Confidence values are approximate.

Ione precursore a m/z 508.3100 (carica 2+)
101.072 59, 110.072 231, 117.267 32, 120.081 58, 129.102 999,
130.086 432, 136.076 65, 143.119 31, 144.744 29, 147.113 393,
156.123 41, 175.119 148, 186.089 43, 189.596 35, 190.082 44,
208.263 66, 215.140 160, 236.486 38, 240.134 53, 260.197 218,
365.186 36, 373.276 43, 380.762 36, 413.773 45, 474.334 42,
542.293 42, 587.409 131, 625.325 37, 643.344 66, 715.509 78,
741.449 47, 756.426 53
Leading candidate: DGQKLTLLK
Certainty: confident
Other possibilities: none
Modified residues: none
Formula: C45H82N12O14
Precursor mass error: -1.9 ppm
Backbone bonds with an ion: 6 of 8
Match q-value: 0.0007
From protein: Mitochondrial glutamate carrier 1 (SLC25A22, Q9H936)
Protein positions: 97-105
Order taken from the database: D1-Q3
Annotated peaks: 147.11 y1, 260.20 y2, 587.41 y5, 715.51 y6, 542.29 b5, 643.34 b6, 756.43 b7, 129.10 y1-H2O, 130.09 y1-NH3, 413.77 y7-NH3++, 625.33 b6-H2O, 186.09 internal GQ, 215.14 internal LT, 101.07 imm(Q)

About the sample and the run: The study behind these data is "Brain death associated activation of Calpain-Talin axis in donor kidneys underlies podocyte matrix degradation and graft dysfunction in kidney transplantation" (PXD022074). Sampled organism(s): Homo sapiens. Digestion of the proteins employed trypsin. Instrument used: Q Exactive HF.